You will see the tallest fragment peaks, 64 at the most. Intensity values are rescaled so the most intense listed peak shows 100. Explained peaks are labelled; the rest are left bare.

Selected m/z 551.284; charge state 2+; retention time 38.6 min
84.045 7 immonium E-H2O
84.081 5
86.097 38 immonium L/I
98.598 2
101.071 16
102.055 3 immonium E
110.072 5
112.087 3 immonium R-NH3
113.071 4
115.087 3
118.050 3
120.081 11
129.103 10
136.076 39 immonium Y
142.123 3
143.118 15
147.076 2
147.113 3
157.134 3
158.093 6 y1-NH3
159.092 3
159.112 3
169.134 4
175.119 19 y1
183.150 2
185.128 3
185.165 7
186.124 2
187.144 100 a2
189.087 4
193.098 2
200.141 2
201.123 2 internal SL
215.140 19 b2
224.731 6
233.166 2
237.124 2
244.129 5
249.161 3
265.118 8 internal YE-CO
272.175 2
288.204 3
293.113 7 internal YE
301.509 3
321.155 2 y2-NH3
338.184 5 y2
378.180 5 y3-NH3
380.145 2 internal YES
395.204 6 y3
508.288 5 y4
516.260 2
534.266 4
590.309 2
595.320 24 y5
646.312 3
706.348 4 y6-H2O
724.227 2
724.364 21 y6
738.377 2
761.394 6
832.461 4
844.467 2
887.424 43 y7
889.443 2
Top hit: TLYESLGYR - 0.99
PTMs: none | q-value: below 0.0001 | Source protein: GNAT family N-acetyltransferase (OGH68_06370, A0ABY6I2C4) | Taxon: Streptomyces peucetius | Residues the ladder does not order: T1-L2

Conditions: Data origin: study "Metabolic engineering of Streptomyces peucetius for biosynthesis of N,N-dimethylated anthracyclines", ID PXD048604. The analysed material came from Streptomyces peucetius subsp. caesius. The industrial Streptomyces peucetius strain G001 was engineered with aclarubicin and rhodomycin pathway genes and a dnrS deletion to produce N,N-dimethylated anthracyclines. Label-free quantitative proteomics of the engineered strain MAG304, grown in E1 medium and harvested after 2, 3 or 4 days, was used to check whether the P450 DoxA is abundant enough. The protease used was trypsin. The instrument was Q Exactive HF, and the fragmentation method was HCD.